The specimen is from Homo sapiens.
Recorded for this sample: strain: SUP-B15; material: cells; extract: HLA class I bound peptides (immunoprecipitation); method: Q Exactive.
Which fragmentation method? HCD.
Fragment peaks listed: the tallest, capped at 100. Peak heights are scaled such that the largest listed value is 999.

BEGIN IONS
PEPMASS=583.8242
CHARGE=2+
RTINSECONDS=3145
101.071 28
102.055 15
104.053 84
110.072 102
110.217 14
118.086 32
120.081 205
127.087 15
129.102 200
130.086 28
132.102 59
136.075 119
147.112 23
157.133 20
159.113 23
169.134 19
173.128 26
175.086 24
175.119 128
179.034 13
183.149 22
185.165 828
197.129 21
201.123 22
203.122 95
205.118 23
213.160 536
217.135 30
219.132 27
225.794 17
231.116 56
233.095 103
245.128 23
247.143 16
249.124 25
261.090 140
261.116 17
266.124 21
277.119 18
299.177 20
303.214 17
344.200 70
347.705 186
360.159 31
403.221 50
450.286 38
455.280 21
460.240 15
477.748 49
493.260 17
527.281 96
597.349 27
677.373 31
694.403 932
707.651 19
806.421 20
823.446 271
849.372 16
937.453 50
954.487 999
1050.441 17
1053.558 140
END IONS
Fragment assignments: 175.119 y1 +R | 303.214 y2 +K | 450.286 y3 +F | 597.349 y4 +F | 299.177 y4++ | 694.403 y5 +P | 347.705 y5++ | 823.446 y6 +E | 954.487 y7 +M | 477.748 y7++ | 1053.558 y8 +V | 527.281 y8++ | 213.160 b2 +IV | 344.200 b3 +M | 677.373 y5-NH3 | 806.421 y6-NH3 | 403.221 y6-H2O++ | 937.453 y7-NH3 | 185.165 a2 | 203.122 VM-CO internal | 217.135 PF-CO internal | 231.116 VM internal | 233.095 ME-CO internal | 245.128 PF internal | 261.090 ME internal | 360.159 VME internal | 102.055 imm. E | 104.053 imm. M | 120.081 imm. F
Top candidate: IVMEPFFKR [0.99]
Mods: none
Precursor error: +1.8 ppm
Share of listed intensity explained: 83%
Protein: Dihydroxyacetone phosphate acyltransferase (GNPAT, O15228)
Location: 262-270
Organism: Homo sapiens